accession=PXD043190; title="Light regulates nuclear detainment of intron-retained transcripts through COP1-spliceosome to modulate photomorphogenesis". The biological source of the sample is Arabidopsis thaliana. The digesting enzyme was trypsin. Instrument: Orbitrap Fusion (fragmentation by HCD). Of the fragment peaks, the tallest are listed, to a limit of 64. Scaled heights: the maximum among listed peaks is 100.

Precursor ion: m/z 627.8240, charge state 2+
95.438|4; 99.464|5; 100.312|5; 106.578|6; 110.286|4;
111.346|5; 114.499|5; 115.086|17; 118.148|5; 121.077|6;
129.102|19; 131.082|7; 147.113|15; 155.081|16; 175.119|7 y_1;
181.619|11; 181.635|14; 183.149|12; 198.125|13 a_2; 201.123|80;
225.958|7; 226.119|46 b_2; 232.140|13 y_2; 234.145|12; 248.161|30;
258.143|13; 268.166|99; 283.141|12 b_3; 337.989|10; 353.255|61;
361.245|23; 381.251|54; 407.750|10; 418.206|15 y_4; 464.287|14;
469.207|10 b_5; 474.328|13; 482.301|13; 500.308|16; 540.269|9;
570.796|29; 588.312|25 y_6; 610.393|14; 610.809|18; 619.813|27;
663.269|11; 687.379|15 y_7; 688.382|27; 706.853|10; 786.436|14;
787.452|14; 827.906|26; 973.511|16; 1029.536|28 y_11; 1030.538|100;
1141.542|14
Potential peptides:
1) PQGGEVVAVGEGR (prob. 99%)
Chemical formula: C52H87N17O19 | Theoretical neutral mass: 1253.6364 Da | Error: -2.4 ppm | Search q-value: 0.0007 | From protein: 20 kDa chaperonin, chloroplastic (CPN20, O65282) | Location: 94-106 | Protein's organism: Arabidopsis thaliana | Stretches of unproven order: P1-Q2, G4-E5, A8-V9, G10-E11